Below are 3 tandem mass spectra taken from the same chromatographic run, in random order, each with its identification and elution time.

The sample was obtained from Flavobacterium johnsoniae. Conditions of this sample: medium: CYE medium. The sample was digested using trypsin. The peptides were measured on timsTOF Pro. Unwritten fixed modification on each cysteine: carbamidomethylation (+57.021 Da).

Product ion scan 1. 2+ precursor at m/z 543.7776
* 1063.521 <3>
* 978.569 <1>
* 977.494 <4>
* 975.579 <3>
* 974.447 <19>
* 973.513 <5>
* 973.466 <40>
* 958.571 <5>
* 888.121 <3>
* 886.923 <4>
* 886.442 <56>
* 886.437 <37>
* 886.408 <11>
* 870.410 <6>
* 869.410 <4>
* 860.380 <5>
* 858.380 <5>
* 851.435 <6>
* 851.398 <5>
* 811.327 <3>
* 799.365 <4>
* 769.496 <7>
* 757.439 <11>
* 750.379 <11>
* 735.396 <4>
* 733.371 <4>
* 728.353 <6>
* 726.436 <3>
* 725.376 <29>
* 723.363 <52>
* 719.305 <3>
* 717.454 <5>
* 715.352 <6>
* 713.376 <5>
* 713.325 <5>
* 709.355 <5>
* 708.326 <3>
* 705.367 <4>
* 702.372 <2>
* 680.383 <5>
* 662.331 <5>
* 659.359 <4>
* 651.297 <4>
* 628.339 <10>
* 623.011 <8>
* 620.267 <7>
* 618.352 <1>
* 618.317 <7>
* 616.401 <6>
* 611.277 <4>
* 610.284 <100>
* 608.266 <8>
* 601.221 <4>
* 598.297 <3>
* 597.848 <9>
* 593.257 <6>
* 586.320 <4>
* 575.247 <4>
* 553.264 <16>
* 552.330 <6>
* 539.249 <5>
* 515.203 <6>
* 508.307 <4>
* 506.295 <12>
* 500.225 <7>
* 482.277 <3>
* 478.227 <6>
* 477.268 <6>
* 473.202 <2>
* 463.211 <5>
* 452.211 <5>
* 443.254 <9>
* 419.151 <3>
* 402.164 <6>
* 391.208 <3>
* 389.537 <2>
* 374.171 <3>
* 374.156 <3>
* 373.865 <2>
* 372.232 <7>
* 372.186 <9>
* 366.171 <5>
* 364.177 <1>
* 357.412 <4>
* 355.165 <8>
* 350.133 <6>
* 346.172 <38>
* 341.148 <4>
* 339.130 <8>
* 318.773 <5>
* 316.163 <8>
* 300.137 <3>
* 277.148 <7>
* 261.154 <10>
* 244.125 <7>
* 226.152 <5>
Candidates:
1. ISYLGYENK [99%]
Fragment assignments: 261.154 = y2+, 553.264 = y4+, 610.284 = y5+, 723.363 = y6+, 886.437 = y7+, 973.466 = y8+, 477.268 = b4+, 244.125 = y2-NH3+, 372.186 = y3-H2O+, 593.257 = y5-NH3+, 705.367 = y6-H2O+, 869.410 = y7-NH3+, 478.227 = y8-H2O++, 346.172 = b3-H2O+, 350.133 = int GYE
Retention time: 74.6 min

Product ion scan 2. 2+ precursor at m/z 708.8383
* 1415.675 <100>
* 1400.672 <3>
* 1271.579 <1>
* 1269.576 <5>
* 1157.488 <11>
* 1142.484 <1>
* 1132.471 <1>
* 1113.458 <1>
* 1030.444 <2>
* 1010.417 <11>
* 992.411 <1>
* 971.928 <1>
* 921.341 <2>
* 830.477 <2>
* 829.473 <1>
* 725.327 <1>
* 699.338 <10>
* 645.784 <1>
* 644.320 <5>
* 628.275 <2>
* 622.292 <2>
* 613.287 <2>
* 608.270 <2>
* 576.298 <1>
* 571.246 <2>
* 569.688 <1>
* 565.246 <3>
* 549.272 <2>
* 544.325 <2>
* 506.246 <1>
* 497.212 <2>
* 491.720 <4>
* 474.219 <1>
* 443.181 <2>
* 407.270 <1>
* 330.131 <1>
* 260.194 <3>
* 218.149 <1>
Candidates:
1. Q[Deamidated]AEEEREHFLK [99%]
Fragment assignments: 260.194 = y2+, 407.270 = y3+, 544.325 = y4+, 829.473 = y6+, 644.320 = y10++, 330.131 = b3+, 1010.417 = b8+, 1157.488 = b9+, 992.411 = b8-H2O+
Retention time: 16.0 min

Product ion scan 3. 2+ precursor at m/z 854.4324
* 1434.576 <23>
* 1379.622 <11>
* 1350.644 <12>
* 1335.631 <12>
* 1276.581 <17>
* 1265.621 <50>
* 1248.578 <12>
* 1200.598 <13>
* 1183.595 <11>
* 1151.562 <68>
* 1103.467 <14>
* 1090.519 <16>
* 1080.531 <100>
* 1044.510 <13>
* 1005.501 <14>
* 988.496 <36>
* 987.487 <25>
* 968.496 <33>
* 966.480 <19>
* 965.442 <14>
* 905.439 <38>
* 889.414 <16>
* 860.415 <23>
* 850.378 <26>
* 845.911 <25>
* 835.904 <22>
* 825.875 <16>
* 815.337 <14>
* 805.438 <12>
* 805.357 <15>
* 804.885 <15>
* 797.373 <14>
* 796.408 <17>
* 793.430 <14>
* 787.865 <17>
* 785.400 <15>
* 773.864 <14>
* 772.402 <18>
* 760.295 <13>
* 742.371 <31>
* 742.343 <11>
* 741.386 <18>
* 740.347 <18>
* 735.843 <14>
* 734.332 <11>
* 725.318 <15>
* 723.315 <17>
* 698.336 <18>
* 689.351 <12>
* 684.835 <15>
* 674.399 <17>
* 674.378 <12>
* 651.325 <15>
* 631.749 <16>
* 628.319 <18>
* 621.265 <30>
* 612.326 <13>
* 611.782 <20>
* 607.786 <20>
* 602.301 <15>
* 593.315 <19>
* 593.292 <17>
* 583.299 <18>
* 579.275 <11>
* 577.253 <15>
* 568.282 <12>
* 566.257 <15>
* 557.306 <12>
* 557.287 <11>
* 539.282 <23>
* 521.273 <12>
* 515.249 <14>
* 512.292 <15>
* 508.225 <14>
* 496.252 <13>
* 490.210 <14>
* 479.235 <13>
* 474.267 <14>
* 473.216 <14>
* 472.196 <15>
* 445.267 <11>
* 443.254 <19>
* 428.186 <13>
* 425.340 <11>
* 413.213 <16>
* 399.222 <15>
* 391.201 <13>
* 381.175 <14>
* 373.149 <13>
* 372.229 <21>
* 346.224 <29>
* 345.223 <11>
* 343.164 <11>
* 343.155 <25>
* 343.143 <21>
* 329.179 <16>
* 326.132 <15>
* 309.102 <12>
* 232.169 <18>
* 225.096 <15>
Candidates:
1. LDITNANYQ[Deamidated]TEVLGR [95%]
Fragment assignments: 345.223 = y3+, 674.378 = y6+, 966.480 = y8+, 1080.531 = y9+, 1151.562 = y10+, 1265.621 = y11+, 443.254 = b4+, 557.287 = b5+, 628.319 = b6+, 742.371 = b7+, 905.439 = b8+, 785.400 = y7-H2O+, 1248.578 = y11-NH3+, 539.282 = b5-H2O+, 845.911 = prec-NH3++, 329.179 = int ITN, 399.222 = int EVLG
Retention time: 63.7 min